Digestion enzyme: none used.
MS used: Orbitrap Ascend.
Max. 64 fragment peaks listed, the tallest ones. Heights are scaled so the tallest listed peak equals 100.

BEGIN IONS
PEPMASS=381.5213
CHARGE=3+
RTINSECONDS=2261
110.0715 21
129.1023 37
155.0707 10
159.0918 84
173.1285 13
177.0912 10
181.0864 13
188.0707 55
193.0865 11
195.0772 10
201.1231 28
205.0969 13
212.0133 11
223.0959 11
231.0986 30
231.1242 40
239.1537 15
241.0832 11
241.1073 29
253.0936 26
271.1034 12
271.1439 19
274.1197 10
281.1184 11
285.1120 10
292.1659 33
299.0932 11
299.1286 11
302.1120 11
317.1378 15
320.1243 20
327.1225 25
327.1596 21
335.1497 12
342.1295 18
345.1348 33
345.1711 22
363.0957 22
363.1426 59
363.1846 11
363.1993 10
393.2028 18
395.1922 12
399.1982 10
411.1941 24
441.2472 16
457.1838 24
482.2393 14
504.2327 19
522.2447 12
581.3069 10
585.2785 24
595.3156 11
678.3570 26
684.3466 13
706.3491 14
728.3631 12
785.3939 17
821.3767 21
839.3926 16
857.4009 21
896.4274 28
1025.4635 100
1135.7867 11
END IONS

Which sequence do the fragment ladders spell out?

With m/z 381.5213 and charge 3+, the precursor has a neutral mass of 1141.542 Da.

We read the y series from the C-terminus, starting from water plus a proton (19.018):
y1 205.0969: +186.0791 = W
y2 320.1243: +115.0274 = D
y3 457.1838: +137.0595 = H
y4 585.2785: +128.0947 = K
y5 684.3466: +99.0681 = V
y6 785.3939: +101.0473 = T
The whole peptide (MH+) lies 357.16 above the last y ion, matching a gap, left open

Reading, N- to C-terminus: (357.16 Da)TVKHDW (unresolved stretches are given as masses).

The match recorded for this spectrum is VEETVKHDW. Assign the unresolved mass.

VEE weighs 357.154, for the gap of 357.16.
Calculated mass 1141.540 Da; observed 1141.542 Da.

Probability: 0.99
Fragment annotation: Imm-H 110.0715, Imm-W 159.0918, a2+ 201.1231, y1+ 205.0969, y2-H2O+ 302.1120, y2+ 320.1243, y6++ 393.2028, y3+ 457.1838, y8++ 522.2447, y4+ 585.2785, y5+ 684.3466, y6+ 785.3939, y7-H2O+ 896.4274, y8-H2O+ 1025.4635